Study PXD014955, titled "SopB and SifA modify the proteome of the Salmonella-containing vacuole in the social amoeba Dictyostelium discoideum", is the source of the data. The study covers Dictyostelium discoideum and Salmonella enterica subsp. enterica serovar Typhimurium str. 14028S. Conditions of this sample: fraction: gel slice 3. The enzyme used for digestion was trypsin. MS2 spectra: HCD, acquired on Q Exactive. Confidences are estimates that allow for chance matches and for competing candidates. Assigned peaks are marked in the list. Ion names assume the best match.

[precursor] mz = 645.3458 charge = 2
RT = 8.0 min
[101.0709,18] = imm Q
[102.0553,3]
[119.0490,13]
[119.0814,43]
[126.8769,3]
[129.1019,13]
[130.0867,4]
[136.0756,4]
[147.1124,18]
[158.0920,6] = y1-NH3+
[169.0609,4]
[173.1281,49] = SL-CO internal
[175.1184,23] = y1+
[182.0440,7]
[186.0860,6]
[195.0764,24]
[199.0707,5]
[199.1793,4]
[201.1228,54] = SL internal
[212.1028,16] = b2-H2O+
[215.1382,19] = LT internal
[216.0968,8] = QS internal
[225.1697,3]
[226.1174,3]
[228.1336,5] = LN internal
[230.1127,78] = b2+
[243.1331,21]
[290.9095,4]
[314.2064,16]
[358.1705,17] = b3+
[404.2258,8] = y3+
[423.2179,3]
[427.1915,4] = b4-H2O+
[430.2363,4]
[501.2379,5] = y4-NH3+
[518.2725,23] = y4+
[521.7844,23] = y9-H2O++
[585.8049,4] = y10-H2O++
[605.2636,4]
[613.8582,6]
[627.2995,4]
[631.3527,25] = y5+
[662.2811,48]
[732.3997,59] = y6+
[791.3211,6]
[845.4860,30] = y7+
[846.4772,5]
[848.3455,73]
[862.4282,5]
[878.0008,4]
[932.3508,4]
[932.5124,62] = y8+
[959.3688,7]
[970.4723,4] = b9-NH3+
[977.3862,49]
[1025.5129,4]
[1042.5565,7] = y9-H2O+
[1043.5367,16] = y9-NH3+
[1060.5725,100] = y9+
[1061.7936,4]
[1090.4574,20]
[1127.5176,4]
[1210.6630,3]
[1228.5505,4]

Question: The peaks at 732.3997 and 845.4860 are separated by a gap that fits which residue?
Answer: Observed difference: 113.0863. Matching residue: leucine or isoleucine (L/I). Residue mass: 113.0841.

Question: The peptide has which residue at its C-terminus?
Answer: The residue is arginine (R).

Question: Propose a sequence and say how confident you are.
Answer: TQQSLTLNTQR (99%)

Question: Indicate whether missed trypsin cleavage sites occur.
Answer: None.

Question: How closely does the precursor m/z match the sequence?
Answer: By calculation the m/z is 645.3440, which means an error of +2.7 ppm.

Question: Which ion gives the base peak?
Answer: The ion y9+ gives the peak at m/z 1060.5725; it corresponds to the last 9 residues (QSLTLNTQR), charge 1+.

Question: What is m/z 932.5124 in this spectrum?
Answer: The peak at m/z 932.5124 is y8+: the last 8 residues (SLTLNTQR), charge 1+.